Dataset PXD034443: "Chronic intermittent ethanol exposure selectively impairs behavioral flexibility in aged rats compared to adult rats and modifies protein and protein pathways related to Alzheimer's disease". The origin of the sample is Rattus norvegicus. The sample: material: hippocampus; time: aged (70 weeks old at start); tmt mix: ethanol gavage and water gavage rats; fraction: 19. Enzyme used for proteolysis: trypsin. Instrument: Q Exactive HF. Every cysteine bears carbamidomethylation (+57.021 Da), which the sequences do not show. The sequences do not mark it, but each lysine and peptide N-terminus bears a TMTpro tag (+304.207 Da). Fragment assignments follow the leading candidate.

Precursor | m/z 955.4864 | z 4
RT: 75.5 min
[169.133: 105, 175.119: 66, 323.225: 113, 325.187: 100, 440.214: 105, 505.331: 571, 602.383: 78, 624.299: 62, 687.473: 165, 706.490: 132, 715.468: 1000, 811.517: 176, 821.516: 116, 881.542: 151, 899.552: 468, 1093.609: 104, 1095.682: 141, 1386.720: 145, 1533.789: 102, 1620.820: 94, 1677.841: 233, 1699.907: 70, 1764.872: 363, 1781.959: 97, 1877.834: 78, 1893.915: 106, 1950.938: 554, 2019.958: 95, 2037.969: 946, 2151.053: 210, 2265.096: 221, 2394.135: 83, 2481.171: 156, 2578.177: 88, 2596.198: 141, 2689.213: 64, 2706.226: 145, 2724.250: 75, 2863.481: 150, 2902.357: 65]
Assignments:
ion	m/z
y1	175.119
y3	706.490
y4	821.516
y9	1386.720
y10	1533.789
y11	1620.820
y12	1677.841
y13	1764.872
y14	1893.915
y15	1950.938
y16	2037.969
y17	2151.053
y18	2265.096
y19	2394.135
y20	2481.171
y21	2596.198
y22	2724.250
b2	505.331
b3	602.383
b4	715.468
b6	899.552
b8	1095.682
b14	1781.959
y16-H2O	2019.958
y21-H2O	2578.177
y22-H2O	2706.226
y24-H2O	2902.357
b6-H2O	881.542
a4	687.473
internal-PVQ	325.187
internal-PVQD	440.214
internal-PSPVQD	624.299
Ranking:
1. TVPLPSPVQDSENLSGESGSFYEGTDDKVR, 99%
PTMs: only the fixed ones; Chemical formula: C153[13C]14H262N38[15N]4O59; Calculated monoisotopic mass: 3817.9143 Da; Error: +0.6 ppm; Backbone bonds with an ion: 21 of 29; Protein: Microtubule-associated protein 2 (Map2, P15146); Position in protein: 879-908; Neutral mass: 3817.916 Da; Order not fixed by the main ion series: T1-V2, P5-S6, P7-V8, Y22-D26, K28-V29